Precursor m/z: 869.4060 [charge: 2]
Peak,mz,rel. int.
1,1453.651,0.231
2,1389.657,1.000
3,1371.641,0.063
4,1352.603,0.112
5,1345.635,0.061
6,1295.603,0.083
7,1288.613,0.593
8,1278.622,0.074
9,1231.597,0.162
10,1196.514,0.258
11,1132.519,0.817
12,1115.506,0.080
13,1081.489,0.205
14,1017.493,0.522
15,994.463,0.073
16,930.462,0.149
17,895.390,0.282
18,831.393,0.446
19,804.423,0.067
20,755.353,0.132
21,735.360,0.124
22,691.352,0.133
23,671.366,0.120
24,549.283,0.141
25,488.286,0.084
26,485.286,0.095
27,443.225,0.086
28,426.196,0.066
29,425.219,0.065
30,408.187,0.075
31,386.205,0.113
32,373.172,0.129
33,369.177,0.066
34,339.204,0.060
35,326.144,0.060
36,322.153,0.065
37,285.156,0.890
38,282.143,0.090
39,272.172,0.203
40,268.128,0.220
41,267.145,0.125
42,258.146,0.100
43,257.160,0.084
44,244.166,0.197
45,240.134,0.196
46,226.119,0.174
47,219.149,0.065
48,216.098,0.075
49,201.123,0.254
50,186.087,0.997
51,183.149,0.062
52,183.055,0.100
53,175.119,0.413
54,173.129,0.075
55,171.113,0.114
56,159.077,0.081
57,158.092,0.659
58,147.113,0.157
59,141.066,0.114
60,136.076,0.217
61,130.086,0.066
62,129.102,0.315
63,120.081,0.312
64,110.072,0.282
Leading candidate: NAVTGVDSVC(cam)WNLM(ox)R 0.99
Molecular formula: C72H116N22O24S2
Theoretical neutral mass: 1736.7974 Da
Mass error: +0.0 ppm
Matched intensity: 72%
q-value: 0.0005
Residues the ladder does not order: N1-A2, N12-L13
Interpreted peaks:
ion	m/z
a2	158.092
y1	175.119
b2	186.087
int. VTG-H2O	240.134
a3	257.160
int. VTG	258.146
b3-H2O	267.145
b3-NH3	268.128
b3	285.156
y2	322.153
b4-NH3	369.177
int. TGVD	373.172
b4	386.205
b5-H2O	425.219
b5-NH3	426.196
b5	443.225
y4-CH4SO	485.286
y4	549.283
y5-CH4SO	671.366
y5	735.360
y6-CH4SO	831.393
y6	895.390
y7-CH4SO	930.462
y7	994.463
y8-CH4SO	1017.493
y8	1081.489
y9-CH4SO	1132.519
y9	1196.514
y10-CH4SO	1231.597
y11-CH4SO	1288.613
y10	1295.603
y11	1352.603
y12-CH4SO	1389.657
y12	1453.651

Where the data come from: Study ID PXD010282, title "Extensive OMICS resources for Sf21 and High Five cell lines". Organisms in this study: Spodoptera frugiperda and Trichoplusia ni. The sample: strain: Sf21; material: cells; extract: tryptic peptides, high pH reversed-phase prefractionated; method: MaxQuant Andromeda peak list, HCD FTMS. The digesting enzyme was trypsin. Note that fragments of known charge are reported as if singly charged.